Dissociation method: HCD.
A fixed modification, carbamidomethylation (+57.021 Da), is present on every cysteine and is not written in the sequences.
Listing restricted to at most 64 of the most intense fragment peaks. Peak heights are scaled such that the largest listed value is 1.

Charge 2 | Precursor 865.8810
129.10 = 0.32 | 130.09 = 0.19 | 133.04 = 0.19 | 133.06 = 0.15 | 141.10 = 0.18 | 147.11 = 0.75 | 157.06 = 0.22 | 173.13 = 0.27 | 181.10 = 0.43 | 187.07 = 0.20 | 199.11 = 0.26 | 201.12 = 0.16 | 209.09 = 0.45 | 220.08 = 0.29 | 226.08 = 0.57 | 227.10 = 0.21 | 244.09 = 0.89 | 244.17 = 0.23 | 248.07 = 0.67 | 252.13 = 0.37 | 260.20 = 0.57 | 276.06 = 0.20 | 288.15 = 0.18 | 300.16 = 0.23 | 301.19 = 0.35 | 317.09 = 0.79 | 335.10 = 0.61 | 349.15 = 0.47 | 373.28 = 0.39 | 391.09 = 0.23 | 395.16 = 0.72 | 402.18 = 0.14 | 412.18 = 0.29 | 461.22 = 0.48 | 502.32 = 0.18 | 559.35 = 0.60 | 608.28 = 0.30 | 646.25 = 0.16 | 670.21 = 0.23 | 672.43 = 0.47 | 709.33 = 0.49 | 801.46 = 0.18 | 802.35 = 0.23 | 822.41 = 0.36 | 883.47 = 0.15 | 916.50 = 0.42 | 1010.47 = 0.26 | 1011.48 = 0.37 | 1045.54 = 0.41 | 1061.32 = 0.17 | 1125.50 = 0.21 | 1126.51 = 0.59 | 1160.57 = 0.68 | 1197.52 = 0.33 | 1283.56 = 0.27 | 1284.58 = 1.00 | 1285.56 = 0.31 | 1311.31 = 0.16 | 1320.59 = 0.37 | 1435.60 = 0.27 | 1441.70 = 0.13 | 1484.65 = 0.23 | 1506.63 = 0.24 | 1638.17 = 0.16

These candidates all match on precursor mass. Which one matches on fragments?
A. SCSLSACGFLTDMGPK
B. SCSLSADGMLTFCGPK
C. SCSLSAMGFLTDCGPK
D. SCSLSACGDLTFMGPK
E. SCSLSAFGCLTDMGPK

Best fit: B

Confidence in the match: firm, 99%
Peaks accounted for:
147.11	y1
244.17	y2
301.19	y3
461.22	y4
608.28	y5
709.33	y6
822.41	y7
1010.47	y9
1125.50	y10
1283.56	y12
248.07	b2
335.10	b3
129.10	y1-H2O
130.09	y1-NH3
317.09	b3-H2O
220.08	a2
244.09	internal-ADG
288.15	internal-SLS
133.04	imm. C(cam)